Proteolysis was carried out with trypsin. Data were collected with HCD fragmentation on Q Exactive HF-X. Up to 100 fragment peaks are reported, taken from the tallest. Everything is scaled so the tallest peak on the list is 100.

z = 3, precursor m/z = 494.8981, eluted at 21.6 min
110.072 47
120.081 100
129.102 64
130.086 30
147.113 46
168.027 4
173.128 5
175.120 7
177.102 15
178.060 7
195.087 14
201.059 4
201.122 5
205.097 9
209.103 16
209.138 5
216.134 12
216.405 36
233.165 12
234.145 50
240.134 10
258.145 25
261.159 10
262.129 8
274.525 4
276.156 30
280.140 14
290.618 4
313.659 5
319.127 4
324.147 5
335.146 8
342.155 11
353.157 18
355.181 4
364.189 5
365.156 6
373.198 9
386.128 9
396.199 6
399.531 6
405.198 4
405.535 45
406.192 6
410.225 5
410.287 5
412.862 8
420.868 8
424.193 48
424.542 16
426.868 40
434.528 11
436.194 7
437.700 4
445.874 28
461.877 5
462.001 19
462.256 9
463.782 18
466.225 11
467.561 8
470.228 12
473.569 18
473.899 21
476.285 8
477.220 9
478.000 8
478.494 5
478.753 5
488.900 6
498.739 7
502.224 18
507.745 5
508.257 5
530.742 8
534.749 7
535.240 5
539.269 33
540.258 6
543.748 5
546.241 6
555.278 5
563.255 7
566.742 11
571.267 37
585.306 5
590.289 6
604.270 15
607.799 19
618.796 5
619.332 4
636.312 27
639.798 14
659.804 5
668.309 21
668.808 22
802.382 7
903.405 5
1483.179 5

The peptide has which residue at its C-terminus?
K, lysine.

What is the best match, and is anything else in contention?
FGHGRFQTM(ox)EEK
Conf.: secure
Competing matches: n/a

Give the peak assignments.
147.113 y1
276.156 y2
405.198 y3
571.267 y9++
639.798 y10++
426.868 y10+++
668.309 y11++
445.874 y11+++
205.097 b2
342.155 b3
555.278 b5
466.225 b8++
604.270 b10++
129.102 y1-H2O
130.086 y1-NH3
258.145 y2-H2O
539.269 y9-CH4SO++
607.799 y10-CH4SO++
636.312 y11-CH4SO++
659.804 y11-NH3++
324.147 b3-H2O
530.742 b9-H2O++
177.102 a2
488.900 p-H2O+++
110.072 immonium H
120.081 immonium F
668.808 y11++ 13C